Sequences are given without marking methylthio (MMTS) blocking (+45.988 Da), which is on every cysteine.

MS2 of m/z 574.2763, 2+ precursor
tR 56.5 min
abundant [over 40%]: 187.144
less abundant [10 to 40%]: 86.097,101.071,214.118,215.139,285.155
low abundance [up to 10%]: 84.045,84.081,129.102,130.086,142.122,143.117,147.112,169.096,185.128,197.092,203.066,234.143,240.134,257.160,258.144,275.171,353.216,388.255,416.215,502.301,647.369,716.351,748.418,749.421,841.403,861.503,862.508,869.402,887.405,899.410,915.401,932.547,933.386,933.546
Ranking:
1. TLSGFMNYSK, 90%
Mods: none
Calculated monoisotopic mass: 1146.5379 Da
Source protein: 1,3-beta-glucan synthase component FKS3 (FKS3, Q04952)
Protein positions: 868-877
Species: Saccharomyces cerevisiae
Observed mass: 1146.538 Da
Order not shown by the fragments: T1-L2, S3-Y8
Assigned peaks: 147.112 is y1 +K, 234.143 is y2 +S, 215.139 is b2 +TL, 129.102 is y1-H2O, 130.086 is y1-NH3, 915.401 is y8-H2O, 187.144 is a2, 240.134 is int LSG-H2O, 258.144 is int LSG, 84.081 is immonium K-NH3, 86.097 is immonium L/I

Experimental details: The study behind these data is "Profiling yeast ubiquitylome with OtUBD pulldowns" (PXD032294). Derived from Saccharomyces cerevisiae. Sample conditions: material: whole cell lysate, affinity pulldown eluate; medium: YPD; time: mid-exponential phase. Proteolytic enzyme: trypsin. Acquisition instrument: Q Exactive.